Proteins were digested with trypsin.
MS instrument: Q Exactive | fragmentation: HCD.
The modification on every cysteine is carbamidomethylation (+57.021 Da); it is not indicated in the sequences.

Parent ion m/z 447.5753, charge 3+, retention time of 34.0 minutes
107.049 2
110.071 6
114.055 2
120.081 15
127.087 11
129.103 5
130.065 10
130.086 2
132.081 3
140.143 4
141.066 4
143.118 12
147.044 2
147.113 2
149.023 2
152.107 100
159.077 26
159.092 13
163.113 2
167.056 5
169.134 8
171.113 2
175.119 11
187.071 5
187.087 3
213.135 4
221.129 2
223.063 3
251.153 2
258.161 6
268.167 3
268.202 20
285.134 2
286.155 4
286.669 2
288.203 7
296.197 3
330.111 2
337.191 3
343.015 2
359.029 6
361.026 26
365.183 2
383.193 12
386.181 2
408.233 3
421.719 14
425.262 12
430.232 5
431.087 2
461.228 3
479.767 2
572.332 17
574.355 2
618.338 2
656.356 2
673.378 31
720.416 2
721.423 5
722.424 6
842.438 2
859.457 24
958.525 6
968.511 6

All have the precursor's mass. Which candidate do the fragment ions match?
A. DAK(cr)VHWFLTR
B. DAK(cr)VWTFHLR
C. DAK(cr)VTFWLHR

DAK(cr)VWTFHLR, choice B.

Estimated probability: 99%
Ion assignments: immonium H (110.07) | immonium F (120.08) | a2 (159.08) | immonium W (159.09) | y1 (175.12) | b2 (187.07) | y3²⁺ (213.14) | internal VW-CO (258.16) | internal AK(cr) (268.17) | internal K(cr)V-CO (268.20) | internal FH (285.13) | internal VW (286.16) | y4²⁺ (286.67) | y2 (288.20) | internal K(cr)V (296.20) | y5²⁺ (337.19) | b3-H2O (365.18) | b3 (383.19) | internal TFH (386.18) | y3-NH3 (408.23) | y6-NH3²⁺ (421.72) | y3 (425.26) | y6²⁺ (430.23) | y7²⁺ (479.77) | y4 (572.33) | y5-NH3 (656.36) | y5 (673.38) | y6-NH3 (842.44) | y6 (859.46) | y7 (958.53)